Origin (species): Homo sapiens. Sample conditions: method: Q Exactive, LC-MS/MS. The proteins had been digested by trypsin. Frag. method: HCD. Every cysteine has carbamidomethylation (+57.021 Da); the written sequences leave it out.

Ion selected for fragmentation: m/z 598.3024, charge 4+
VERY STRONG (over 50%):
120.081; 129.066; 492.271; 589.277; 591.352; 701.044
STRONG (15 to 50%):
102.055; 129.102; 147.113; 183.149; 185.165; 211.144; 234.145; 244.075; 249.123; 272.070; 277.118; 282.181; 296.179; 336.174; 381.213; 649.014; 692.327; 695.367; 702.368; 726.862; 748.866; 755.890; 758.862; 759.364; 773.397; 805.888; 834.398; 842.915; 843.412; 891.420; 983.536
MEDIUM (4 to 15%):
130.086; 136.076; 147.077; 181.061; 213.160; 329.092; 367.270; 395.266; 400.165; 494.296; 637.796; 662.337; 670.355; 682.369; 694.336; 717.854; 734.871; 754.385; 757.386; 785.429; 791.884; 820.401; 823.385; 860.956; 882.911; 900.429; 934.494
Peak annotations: 147.113 (y1), 234.145 (y2), 381.213 (y3), 494.296 (y4), 591.352 (y5), 296.179 (y5(2+)), 649.014 (y17(3+)), 701.044 (y19(3+)), 754.385 (y20(3+)), 843.412 (b15(2+)), 900.429 (b16(2+)), 129.102 (y1-18), 130.086 (y1-17), 272.070 (b2-18), 329.092 (b3-18), 692.327 (b12-18(2+)), 748.866 (b13-18(2+)), 805.888 (b14-18(2+)), 834.398 (b15-18(2+)), 891.420 (b16-18(2+)), 102.055 (a1), 183.149 (int(PL-28)), 211.144 (int(PL)), 120.081 (Imm-F)
ID: ECGVENIRRAESLNGNPLFSK (prob. 0.90)
Modifications: only the fixed ones; Elemental formula: C100H164N32O34S; Theoretical neutral mass: 2389.1808 Da; Bond coverage: 9 of 20; From protein: Ferrochelatase, mitochondrial (FECH, P22830); Stretches of unproven order: G3-V4, E5-G15